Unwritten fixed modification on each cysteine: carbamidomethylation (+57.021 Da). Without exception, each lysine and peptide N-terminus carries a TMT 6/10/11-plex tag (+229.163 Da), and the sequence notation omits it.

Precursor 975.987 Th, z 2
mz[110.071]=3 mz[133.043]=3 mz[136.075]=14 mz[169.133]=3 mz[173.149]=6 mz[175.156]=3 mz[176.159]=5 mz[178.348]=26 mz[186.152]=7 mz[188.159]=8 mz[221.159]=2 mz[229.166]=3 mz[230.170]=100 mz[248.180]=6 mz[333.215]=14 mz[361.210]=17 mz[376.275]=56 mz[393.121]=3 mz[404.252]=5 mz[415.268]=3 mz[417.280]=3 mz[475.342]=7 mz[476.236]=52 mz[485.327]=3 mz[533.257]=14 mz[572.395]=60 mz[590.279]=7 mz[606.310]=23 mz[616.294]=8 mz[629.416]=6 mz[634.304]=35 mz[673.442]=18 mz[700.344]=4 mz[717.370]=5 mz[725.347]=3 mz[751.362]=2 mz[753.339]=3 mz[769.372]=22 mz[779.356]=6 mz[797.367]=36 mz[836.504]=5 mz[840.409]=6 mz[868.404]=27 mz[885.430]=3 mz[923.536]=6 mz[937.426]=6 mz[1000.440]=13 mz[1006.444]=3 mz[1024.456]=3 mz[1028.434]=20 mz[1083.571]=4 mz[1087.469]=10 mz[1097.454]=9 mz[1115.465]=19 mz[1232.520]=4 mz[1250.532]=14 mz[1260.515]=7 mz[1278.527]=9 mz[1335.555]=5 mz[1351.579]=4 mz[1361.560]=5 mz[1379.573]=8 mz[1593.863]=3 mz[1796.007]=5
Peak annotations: 376.275: y1 +K, 475.342: y2 +V, 572.395: y3 +P, 673.442: y4 +T, 836.504: y5 +Y, 923.536: y6 +S, 1083.571: y7 +C, 361.210: b1 +M, 476.236: b2 +D, 533.257: b3 +G, 634.304: b4 +T, 797.367: b5 +Y, 868.404: b6 +A, 1028.434: b7 +C, 1115.465: b8 +S, 1278.527: b9 +Y, 1379.573: b10 +T, 616.294: b4-18, 779.356: b5-18, 1097.454: b8-18, 1260.515: b9-18, 1361.560: b10-18, 333.215: a1, 606.310: a4, 769.372: a5, 840.409: a6, 1000.440: a7, 1087.469: a8, 1250.532: a9, 1351.579: a10, 133.043: imm. C(cam), 136.075: imm. Y, 230.170: cleaved tag
Match: MDGTYACSYTPVK
Reliability: very high, 99%
Close rivals: none in contention
Chemical formula: C80[13C]8H137N17[15N]2O26S2
Calculated mass: 1949.9633 Da
Matched intensity: 81%
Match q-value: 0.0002
Species: Homo sapiens
Measured neutral mass: 1949.959 Da

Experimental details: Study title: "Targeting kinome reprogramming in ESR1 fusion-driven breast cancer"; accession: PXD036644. Organisms in this study: Homo sapiens and Mus musculus. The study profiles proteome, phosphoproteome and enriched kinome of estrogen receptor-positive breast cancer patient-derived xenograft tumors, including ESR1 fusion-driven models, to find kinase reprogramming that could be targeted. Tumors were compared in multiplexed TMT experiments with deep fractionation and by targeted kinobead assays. Digested with trypsin. MS2 spectra: HCD, acquired on LTQ Orbitrap.